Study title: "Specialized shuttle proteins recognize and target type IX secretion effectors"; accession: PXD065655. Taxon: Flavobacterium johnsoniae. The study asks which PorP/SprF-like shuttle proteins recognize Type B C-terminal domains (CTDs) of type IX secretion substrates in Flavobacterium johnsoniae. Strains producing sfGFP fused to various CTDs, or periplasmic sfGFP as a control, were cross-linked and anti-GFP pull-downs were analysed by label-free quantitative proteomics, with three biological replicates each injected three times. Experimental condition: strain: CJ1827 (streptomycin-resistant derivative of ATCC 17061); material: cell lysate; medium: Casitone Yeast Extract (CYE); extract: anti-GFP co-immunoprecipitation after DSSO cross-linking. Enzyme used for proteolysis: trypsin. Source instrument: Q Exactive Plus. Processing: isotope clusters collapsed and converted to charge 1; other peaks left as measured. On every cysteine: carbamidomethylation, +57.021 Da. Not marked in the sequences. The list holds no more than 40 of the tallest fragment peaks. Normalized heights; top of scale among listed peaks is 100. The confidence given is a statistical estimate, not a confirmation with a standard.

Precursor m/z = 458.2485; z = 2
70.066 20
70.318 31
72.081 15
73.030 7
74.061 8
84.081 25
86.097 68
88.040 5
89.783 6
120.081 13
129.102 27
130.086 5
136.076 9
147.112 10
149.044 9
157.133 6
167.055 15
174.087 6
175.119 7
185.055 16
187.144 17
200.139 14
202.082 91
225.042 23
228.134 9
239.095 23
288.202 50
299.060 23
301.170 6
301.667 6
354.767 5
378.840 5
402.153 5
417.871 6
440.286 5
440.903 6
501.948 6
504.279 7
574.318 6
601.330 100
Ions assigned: y1 (175.119) | y2 (288.202) | y4 (504.279) | y5 (601.330) | y5(2+) (301.170) | b2 (202.082) | b2-NH3 (185.055) | a2 (174.087) | internal NL-CO (200.139) | internal NL (228.134) | Imm-P (70.066) | Imm-T (74.061) | Imm-L/I (86.097) | Imm-D (88.040)
Top candidate: SNLPTDIR (prob. 99%)
Mods: none; Precursor mass error: +0.3 ppm; Share of listed intensity explained: 56%; Bonds covered: 5 of 7; Protein's organism: Flavobacterium johnsoniae; Observed mass: 914.482 Da; Order not fixed by the main ion series: S1-N2, T5-D6